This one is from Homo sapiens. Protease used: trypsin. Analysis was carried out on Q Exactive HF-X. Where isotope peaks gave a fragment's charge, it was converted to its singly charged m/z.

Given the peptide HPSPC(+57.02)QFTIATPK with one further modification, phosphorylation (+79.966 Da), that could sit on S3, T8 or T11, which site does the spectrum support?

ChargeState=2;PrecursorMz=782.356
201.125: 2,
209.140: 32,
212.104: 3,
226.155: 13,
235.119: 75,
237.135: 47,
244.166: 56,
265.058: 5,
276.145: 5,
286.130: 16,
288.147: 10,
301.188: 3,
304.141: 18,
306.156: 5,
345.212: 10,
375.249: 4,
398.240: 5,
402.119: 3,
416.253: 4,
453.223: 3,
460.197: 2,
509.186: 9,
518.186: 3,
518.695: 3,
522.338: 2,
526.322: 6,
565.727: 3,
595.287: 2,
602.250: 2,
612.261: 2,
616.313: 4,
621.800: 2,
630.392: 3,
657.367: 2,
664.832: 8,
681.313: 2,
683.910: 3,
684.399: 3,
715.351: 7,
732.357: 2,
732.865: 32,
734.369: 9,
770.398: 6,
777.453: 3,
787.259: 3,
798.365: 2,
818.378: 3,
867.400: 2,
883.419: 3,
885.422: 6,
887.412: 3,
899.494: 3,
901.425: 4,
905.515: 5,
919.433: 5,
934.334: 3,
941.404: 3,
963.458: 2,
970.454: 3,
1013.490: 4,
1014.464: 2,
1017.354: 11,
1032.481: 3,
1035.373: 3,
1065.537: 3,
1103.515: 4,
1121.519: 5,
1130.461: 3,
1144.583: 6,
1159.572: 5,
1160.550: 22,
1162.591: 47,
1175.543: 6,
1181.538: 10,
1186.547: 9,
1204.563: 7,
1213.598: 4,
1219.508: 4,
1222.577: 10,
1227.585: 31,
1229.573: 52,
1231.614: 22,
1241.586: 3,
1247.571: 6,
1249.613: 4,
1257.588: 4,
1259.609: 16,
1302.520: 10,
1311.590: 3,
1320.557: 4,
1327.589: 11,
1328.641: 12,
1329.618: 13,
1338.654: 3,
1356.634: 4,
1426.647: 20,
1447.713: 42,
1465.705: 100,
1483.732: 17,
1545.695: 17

ion(s): y7 at 777.453, y8 at 905.515 and y10 at 1162.591 | fits: S3 | does not fit: T8. Modification at S3 explains y3 at 345.212, y8 at 905.515 and y10 at 1162.591; modification at T11 does not. The modified site is S3, giving HPS(+79.97)PC(+57.02)QFTIATPK.

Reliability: confident
What each peak is:
235.12 b2
244.17 y2
1162.59 y10
1231.61 y11-H3PO4
1426.65 y12
304.14 b3-H3PO4
226.16 y2-H2O
1328.64 y12-H3PO4
1017.35 b8-H2O
1222.58 b11-H3PO4
1302.52 b11-H2O
345.21 y3
509.19 b8-H2O++
664.83 y12-H3PO4++
1144.58 y10-H2O
398.24 y4-H2O
905.52 y8
1121.52 b10-H3PO4
1219.51 b10
1320.56 b11
616.31 y11-H3PO4++
416.25 y4
777.45 y7
1035.37 b8
1311.59 y11-H2O
787.26 b6
630.39 y6
1130.46 b9-H2O
934.33 b7
518.19 b8++
402.12 b3
1065.54 y9
565.73 b9-H2O++